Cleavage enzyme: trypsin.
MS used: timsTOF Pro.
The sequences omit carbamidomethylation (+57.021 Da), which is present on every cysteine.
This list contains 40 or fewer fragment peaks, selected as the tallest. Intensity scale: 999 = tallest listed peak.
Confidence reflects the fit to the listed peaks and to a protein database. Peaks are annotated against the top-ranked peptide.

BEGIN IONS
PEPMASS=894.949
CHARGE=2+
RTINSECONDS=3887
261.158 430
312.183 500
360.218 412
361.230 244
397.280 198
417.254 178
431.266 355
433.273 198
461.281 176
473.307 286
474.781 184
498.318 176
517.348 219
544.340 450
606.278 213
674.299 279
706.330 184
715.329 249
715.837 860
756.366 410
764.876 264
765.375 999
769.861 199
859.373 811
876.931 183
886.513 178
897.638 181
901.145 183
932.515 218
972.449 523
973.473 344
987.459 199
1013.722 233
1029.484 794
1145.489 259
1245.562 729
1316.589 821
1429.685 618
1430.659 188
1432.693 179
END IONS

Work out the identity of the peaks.
y2 +HR (312.18), y6 (859.37), y7 +L (972.45), y8 +G (1029.48), y10 +TD (1245.56), y11 +A (1316.59), y12 +L (1429.69), y12(2+) (715.33), y13(2+) +V (764.88), b2 +FL (261.16), b3 +V (360.22), b4 +L (473.31), b5 +A (544.34), y12-H2O(2+) (706.33), y13-NH3(2+) (756.37), internal-LVLA (397.28)

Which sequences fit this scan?
FLVLATDGLWETMHR
ID confidence: 0.99

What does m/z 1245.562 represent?
The annotation at m/z 1245.562 is y10, which stands for the last 10 residues (TDGLWETMHR), charge 1+.

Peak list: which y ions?
y2, y6, y7, y8, y10, y11, y12 and y13.

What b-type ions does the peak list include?
b2, b3, b4 and b5.

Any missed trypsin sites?
Zero missed sites.